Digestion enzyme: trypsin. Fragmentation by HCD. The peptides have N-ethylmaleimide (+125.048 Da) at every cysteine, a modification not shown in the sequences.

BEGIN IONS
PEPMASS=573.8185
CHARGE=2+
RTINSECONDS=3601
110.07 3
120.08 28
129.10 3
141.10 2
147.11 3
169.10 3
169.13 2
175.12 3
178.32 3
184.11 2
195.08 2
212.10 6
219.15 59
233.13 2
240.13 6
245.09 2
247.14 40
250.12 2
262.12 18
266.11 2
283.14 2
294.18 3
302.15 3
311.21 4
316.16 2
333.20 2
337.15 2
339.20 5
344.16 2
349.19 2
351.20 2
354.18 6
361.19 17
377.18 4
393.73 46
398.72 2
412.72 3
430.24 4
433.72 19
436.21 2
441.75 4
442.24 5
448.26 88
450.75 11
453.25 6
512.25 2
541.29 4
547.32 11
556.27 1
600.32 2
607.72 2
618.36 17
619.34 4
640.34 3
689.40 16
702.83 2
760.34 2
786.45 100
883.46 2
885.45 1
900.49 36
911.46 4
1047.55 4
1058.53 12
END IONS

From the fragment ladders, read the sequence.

The precursor appears at m/z 573.8185 with charge 2+; its neutral mass is 1145.622 Da.

y ions in order from the C-terminus, measured from water plus a proton (19.018):
y1 147.11: +128.09 = K
y2 294.18: +147.07 = F
y3 351.20: +57.02 = G
y4 448.26: +97.06 = P
y5 547.32: +99.06 = V
y6 618.36: +71.04 = A
y7 689.40: +71.04 = A
y8 786.45: +97.05 = P
y9 900.49: +114.04 = N
y10 1047.55: +147.06 = F
From the last y ion to the intact peptide (MH+): 99.08 = V

b ladder from the N-terminus, baseline proton = 1.007:
b2 247.14: +246.13 = a mass that would fit F + V
b3 361.19: +114.05 = N
b ion 600.32: +239.13 = a stretch that the mass alone does not identify

The spectrum matches VFNPAAVPGFK, whose calculated mass is 1145.623 Da.

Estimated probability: 0.99
Annotation: 786.45 -> y8, 448.26 -> y4, 219.15 -> a2, 393.73 -> y8++, 247.14 -> b2, 900.49 -> y9, 120.08 -> F immonium, 262.12 -> internal-FN, 618.36 -> y6, 361.19 -> b3, 689.40 -> y7, 450.75 -> y9++, 547.32 -> y5, 354.18 -> internal-NPAA, 240.13 -> internal-PAA, 212.10 -> internal-NP, 339.20 -> internal-PAAV, 442.24 -> y9-NH3++, 1047.55 -> y10, 430.24 -> y4-H2O, 147.11 -> y1, 129.10 -> y1-H2O, 169.10 -> internal-PA, 294.18 -> y2, 302.15 -> internal-PGF, 283.14 -> internal-NPA, 883.46 -> y9-NH3, 600.32 -> b6, 351.20 -> y3, 141.10 -> internal-PA-CO, 184.11 -> internal-NP-CO, 344.16 -> b3-NH3, 333.20 -> a3, 512.25 -> b5-NH3